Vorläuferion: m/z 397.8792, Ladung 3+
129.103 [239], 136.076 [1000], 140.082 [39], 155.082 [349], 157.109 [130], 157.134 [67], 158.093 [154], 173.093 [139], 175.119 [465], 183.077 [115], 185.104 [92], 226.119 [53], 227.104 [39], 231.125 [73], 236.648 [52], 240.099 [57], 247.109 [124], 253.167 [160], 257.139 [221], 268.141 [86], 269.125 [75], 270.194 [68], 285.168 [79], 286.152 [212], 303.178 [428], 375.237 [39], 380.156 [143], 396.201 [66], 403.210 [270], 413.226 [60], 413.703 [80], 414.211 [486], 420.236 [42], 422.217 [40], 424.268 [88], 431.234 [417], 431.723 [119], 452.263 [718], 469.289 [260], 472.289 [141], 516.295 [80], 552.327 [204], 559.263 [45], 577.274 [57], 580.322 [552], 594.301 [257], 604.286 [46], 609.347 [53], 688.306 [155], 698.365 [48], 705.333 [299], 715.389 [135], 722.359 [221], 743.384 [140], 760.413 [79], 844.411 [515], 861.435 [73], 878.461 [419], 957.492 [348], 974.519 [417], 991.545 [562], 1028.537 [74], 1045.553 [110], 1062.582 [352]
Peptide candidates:
- EALRQYQQR [high, 99%]
Molecular formula: C50H82N18O16
Calculated mass: 1190.6156 Da
Precursor error: +0.1 ppm
Protein: RanBP-type and C3HC4-type zinc finger-containing protein 1 (RBCK1, Q9BYM8)
Location: 245-253
Taxon: Homo sapiens
Peaks accounted for: 175.12 (y1) | 303.18 (y2) | 431.23 (y3) | 594.30 (y4) | 722.36 (y5) | 878.46 (y6) | 991.55 (y7) | 1062.58 (y8) | 157.11 (y1-H2O) | 158.09 (y1-NH3) | 285.17 (y2-H2O) | 286.15 (y2-NH3) | 413.23 (y3-H2O) | 414.21 (y3-NH3) | 577.27 (y4-NH3) | 705.33 (y5-NH3) | 861.44 (y6-NH3) | 974.52 (y7-NH3) | 1045.55 (y8-NH3) | 183.08 (b2-H2O) | 452.26 (b4-H2O) | 580.32 (b5-H2O) | 743.38 (b6-H2O) | 173.09 (a2) | 270.19 (internal LR) | 469.29 (internal ALRQ) | 136.08 (immonium Y)

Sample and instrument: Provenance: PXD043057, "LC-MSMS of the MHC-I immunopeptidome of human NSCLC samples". In terms of species, the sample is from Homo sapiens. Experimental condition: material: lung tumor tissue; clinical group: non-small cell lung carcinoma; extract: MHC class I immunoprecipitation (W6/32), eluted peptides. These are peptides measured without any protease digest. Measured on orbitrap.